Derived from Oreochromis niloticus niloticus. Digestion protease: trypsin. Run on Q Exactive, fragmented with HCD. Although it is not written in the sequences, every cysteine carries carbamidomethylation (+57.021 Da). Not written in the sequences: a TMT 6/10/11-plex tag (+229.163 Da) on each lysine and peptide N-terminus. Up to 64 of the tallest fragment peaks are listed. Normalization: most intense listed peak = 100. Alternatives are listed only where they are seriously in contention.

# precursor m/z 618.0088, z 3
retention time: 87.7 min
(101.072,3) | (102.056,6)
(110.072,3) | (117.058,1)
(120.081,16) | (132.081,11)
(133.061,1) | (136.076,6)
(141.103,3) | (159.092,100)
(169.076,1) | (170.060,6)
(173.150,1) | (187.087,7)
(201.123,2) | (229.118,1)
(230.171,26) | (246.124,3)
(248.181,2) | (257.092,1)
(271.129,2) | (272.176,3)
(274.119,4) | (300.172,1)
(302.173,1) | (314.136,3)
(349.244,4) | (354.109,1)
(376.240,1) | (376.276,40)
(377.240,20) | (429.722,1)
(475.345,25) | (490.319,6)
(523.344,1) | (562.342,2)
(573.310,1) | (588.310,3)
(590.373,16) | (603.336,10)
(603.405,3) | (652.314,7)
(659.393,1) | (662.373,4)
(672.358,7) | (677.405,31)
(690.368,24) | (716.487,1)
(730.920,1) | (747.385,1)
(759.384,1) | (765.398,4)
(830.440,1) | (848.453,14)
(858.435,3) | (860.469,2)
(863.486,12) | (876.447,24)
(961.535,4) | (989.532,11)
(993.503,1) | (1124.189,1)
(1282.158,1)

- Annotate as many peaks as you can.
  376.276: y1 +K, 475.345: y2 +V, 590.373: y3 +D, 677.405: y4 +S, 863.486: y5 +W, 377.240: b1 +F, 603.336: b3 +PE, 690.368: b4 +S, 876.447: b5 +W, 989.532: b6 +L, 659.393: y4-H2O, 573.310: y7-NH3²⁺, 672.358: b4-H2O, 858.435: b5-H2O, 349.244: a1, 662.373: a4, 848.453: a5, 961.535: a6, 246.124: internal-SW-CO, 272.176: internal-WL-CO, 274.119: internal-SW, 300.172: internal-WL, 314.136: internal-PES, 102.056: imm E, 120.081: imm F, 159.092: imm W, 230.171: cleaved tag

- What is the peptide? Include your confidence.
  FPESWLWSDVK (99%)

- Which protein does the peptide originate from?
  Complement component c3a, duplicate 5 (LOC100692186, A0A669EU04), residues 750 to 760.

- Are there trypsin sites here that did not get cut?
  No missed cleavages.